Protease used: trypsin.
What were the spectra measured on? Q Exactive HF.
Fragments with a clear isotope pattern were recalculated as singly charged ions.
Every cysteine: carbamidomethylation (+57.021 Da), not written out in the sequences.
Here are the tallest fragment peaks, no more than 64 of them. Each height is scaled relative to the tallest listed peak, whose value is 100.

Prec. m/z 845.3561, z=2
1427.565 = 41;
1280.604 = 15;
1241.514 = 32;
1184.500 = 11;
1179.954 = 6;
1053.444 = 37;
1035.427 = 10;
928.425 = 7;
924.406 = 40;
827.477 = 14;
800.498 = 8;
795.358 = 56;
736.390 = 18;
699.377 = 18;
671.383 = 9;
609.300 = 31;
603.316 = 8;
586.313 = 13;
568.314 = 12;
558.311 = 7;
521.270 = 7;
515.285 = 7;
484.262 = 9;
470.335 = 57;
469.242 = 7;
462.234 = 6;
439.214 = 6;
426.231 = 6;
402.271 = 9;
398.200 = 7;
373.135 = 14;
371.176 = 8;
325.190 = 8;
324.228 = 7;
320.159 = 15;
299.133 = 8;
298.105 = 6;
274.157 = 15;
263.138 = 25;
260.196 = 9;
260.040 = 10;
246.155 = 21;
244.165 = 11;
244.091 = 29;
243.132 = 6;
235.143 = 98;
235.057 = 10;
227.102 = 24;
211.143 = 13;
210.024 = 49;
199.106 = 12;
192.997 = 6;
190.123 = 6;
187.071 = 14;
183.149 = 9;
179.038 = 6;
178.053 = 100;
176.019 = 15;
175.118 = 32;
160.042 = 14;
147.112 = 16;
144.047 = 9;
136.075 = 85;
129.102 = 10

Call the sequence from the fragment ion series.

Precursor at m/z 845.3561 and 2+, hence neutral mass 1688.698 Da.

y ions, from the C-terminus, starting at water plus a proton (19.018):
y1 175.118: +156.100 = R
y2 246.155: +71.037 = A
y4 462.234: +216.079 = a gap consistent with D + T, or E + S
y5 609.300: +147.066 = F
y7 795.358: +186.058 = a gap consistent with A + D, or E + G
y8 924.406: +129.048 = E
y9 1053.444: +129.038 = E
y10 1184.500: +131.056 = M
y11 1241.514: +57.014 = G
y13 1427.565: +186.051 = a gap consistent with A + D, or E + G
Spacing between the final y ion and MH+: 262.14 = a gap consistent with V + Y

b ladder as read from the N-terminus, with a proton (1.007) as the base:
b2 263.138: +262.131 = a gap consistent with V + Y
b3 320.159: +57.021 = G

Across the two ladders, b 320.159 to the complement of y 1241.514: 129.04 = E

Putting the steps together: (262.131 Da)GEGMEE(186.058 Da)F(216.079 Da)AR. This is not a full sequence.

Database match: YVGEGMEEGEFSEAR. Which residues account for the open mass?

262.131 Da is YV, whose residues add up to 262.132.
186.058 Da is GE, whose residues add up to 186.064.
216.079 Da is SE, whose residues add up to 216.075.
Total: 1688.699 Da calculated, 1688.698 Da from the precursor.

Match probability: 99%
Fragment matches:
m/z 136.075: imm Y
m/z 175.118: y1
m/z 187.071: int. GE
m/z 235.143: a2
m/z 244.091: int. GEG
m/z 246.155: y2
m/z 263.138: b2
m/z 320.159: b3
m/z 462.234: y4
m/z 609.300: y5
m/z 795.358: y7
m/z 924.406: y8
m/z 1035.427: y9-H2O
m/z 1053.444: y9
m/z 1184.500: y10
m/z 1241.514: y11
m/z 1427.565: y13